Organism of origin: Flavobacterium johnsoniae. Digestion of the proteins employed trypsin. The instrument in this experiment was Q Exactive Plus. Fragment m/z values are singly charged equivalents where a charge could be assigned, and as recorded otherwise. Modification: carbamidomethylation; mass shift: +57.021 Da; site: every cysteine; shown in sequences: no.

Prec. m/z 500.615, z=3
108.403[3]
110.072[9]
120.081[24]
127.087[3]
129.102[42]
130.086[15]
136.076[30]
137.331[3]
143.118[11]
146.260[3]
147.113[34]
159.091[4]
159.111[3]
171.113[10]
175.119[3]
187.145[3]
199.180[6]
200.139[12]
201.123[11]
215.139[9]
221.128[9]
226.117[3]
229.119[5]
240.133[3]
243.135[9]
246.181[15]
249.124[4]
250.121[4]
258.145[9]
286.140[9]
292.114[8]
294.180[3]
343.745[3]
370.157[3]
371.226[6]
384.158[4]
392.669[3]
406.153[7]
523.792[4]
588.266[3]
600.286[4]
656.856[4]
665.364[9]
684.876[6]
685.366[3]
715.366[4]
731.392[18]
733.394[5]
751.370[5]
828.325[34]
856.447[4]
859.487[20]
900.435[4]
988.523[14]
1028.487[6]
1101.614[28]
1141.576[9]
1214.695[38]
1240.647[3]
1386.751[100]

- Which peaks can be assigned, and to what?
  147.11 (y(1)); 246.18 (y(2)); 731.39 (y(6)); 859.49 (y(7)); 988.52 (y(8)); 1101.61 (y(9)); 1214.70 (y(10)); 665.36 (y(11) 2+); 1386.75 (y(12)); 171.11 (b(2)); 286.14 (b(3)); 1141.58 (b(10)); 129.10 (y(1)-H2O); 130.09 (y(1)-NH3); 656.86 (y(11)-NH3 2+); 684.88 (y(12)-H2O 2+); 685.37 (y(12)-NH3 2+); 143.12 (a(2)); 258.15 (a(3)); 201.12 (int N(deam)L-CO); 215.14 (int LE-CO); 229.12 (int N(deam)L); 243.14 (int LE); 371.23 (int LEK)

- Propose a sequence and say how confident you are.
    IGN(deam)LLEKEDQIVK - 99%

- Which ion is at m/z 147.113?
  The peak at m/z 147.113 is y(1): the last residue (K), charge 1+.

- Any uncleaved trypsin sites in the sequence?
  After K7; 1 in total.

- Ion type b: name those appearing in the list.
  b2, b3 and b10.

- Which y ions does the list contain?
  y1, y2, y6, y7, y8, y9, y10, y11 and y12.